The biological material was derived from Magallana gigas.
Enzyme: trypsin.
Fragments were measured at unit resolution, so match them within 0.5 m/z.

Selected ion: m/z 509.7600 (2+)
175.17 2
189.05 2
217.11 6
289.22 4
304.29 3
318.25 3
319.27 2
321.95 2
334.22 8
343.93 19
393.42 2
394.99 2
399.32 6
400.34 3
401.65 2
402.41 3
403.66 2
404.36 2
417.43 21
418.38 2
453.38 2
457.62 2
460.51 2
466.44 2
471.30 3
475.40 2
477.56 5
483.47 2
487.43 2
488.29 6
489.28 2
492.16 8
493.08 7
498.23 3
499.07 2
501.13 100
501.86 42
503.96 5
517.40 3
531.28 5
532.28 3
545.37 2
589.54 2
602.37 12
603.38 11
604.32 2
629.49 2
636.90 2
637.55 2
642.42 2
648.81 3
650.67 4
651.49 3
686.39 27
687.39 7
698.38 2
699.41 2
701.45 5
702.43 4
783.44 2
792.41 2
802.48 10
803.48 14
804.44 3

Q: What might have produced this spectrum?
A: SETVANLER, 99%

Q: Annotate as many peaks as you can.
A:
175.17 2 y1
189.05 2 ?
217.11 6 b2
289.22 4 ?
304.29 3 y2
318.25 3 b3
319.27 2 ?
321.95 2 ?
334.22 8 ?
343.93 19 ?
393.42 2 ?
394.99 2 ?
399.32 6 ?
400.34 3 ?
401.65 2 ?
402.41 3 ?
403.66 2 ?
404.36 2 ?
417.43 21 y3
418.38 2 y3 iso1
453.38 2 ?
457.62 2 ?
460.51 2 ?
466.44 2 ?
471.30 3 ?
475.40 2 ?
477.56 5 ?
483.47 2 ?
487.43 2 ?
488.29 6 b5
489.28 2 b5 iso1
492.16 8 ?
493.08 7 ?
498.23 3 ?
499.07 2 ?
501.13 100 parent-H2O 2+
501.86 42 ?
503.96 5 ?
517.40 3 ?
531.28 5 y4
532.28 3 ?
545.37 2 ?
589.54 2 ?
602.37 12 y5 or b6
603.38 11 ?
604.32 2 ?
629.49 2 ?
636.90 2 ?
637.55 2 ?
642.42 2 ?
648.81 3 ?
650.67 4 ?
651.49 3 ?
686.39 27 ?
687.39 7 ?
698.38 2 b7-NH3
699.41 2 ?
701.45 5 y6
702.43 4 ?
783.44 2 ?
792.41 2 ?
802.48 10 y7
803.48 14 ?
804.44 3 ?

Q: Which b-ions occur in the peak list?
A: b2, b3 and b5.

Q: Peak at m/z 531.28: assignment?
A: Ion y4 is the peak at m/z 531.28: the last 4 residues (NLER), charge 1+.

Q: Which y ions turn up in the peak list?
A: y1, y2, y3, y4, y6 and y7.